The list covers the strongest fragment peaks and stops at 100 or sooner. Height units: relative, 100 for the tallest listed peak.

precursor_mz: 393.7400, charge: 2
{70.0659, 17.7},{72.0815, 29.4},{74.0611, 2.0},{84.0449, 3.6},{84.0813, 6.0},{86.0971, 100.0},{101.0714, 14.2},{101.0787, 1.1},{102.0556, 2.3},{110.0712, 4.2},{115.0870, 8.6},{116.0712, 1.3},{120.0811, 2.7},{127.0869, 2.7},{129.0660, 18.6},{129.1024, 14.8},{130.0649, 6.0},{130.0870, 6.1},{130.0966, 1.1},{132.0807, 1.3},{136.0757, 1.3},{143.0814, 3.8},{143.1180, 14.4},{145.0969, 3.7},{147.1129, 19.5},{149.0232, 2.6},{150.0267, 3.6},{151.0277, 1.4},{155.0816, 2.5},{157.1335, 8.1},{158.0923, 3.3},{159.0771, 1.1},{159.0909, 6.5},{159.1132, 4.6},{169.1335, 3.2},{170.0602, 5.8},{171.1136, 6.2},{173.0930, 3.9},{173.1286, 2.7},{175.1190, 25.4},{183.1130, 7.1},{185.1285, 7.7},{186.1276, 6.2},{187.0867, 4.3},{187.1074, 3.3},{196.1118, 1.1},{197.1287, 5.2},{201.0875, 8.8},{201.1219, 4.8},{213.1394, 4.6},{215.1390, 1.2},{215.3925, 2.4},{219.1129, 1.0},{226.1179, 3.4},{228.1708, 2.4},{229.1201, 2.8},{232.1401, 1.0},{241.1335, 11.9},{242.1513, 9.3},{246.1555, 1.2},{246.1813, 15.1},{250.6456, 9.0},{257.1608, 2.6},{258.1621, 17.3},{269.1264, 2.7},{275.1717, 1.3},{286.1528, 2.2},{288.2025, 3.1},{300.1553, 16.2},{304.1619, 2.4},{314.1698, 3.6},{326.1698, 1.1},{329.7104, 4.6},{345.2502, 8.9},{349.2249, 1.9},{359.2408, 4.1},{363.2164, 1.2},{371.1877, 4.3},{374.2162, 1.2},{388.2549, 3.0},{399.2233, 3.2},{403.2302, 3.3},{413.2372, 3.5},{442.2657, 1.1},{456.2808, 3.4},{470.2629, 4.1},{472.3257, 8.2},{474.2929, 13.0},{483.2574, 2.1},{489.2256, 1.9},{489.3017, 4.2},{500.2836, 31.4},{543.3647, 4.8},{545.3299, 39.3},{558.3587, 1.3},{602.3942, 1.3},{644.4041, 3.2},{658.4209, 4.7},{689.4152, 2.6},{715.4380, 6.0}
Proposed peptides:
1. AGLAEVVK | secure, 99%
Mods: none; Chemical formula: C35H63N9O11; Mass error: +0.9 ppm; Explained intensity: 57%; Species: Frankia alni; Order not shown by the fragments: none
Annotated peaks: 86.0971 (imm. L/I), 545.3299 (y5), 72.0815 (imm. V), 147.1129 (y1), 129.0660 (b2), 300.1553 (internal AEV), 246.1813 (y2), 129.1024 (y1-H2O), 143.1180 (internal GL-CO), 101.0714 (a2), 474.2929 (y4), 242.1513 (b3), 345.2502 (y3), 201.0875 (internal AE), 157.1335 (internal LA-CO), 185.1285 (internal LA), 171.1136 (internal GL), 130.0870 (y1-NH3), 715.4380 (y7), 84.0813 (imm. K-NH3), 201.1219 (internal EV-CO), 658.4209 (y6), 329.7104 (y6(2+)), 173.0930 (internal AE-CO), 314.1698 (internal LAE), 84.0449 (imm. E-H2O), 413.2372 (internal LAEV), 456.2808 (y4-H2O), 399.2233 (internal AEVV), 229.1201 (internal EV), 228.1708 (y2-H2O), 102.0556 (imm. E)

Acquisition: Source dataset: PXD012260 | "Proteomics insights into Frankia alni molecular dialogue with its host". The sample comes from Frankia alni ACN14a. The sample: strain: ACN14a. Enzymatic digestion was performed using trypsin. Analysis was carried out on Q Exactive.